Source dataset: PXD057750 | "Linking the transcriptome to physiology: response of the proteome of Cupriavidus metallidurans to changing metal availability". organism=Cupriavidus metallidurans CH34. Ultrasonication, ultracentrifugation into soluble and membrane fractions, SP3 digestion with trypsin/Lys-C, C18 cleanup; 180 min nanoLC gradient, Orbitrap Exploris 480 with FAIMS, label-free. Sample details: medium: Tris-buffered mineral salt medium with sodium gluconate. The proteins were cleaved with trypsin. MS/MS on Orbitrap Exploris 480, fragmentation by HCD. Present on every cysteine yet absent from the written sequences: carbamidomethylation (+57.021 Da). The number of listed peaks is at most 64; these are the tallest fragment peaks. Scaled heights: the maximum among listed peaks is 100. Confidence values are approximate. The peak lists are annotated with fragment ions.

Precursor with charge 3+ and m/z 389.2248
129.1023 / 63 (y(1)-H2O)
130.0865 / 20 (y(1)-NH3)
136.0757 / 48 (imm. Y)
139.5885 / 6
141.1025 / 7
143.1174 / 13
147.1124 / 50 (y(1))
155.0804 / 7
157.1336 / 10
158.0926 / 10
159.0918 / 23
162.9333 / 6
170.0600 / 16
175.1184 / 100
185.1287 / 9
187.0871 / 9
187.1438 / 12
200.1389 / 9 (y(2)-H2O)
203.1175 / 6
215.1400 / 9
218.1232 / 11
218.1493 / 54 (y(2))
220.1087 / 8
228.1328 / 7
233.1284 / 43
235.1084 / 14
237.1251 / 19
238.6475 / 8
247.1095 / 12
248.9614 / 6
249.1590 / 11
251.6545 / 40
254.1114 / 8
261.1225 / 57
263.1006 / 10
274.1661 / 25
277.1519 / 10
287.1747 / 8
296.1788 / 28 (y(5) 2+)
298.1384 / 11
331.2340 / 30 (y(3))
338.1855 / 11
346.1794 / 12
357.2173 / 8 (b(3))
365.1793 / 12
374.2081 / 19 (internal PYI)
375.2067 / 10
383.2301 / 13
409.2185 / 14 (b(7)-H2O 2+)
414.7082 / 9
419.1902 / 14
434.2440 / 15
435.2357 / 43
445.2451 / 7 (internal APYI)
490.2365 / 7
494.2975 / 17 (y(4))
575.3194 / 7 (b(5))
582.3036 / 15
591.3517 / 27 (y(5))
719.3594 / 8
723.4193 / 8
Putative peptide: IKDFAPYIAK
Certainty: 99%
Competing matches: -
Mass error: -1.5 ppm
Protein: ABC-type transporter, periplasmic component: HAAT family (Rmet_0920, Q1LPX0)
Position in protein: 215-224
Organism: Cupriavidus metallidurans
Neutral mass: 1164.653 Da
Stretches of unproven order: I1-D3, F4-A5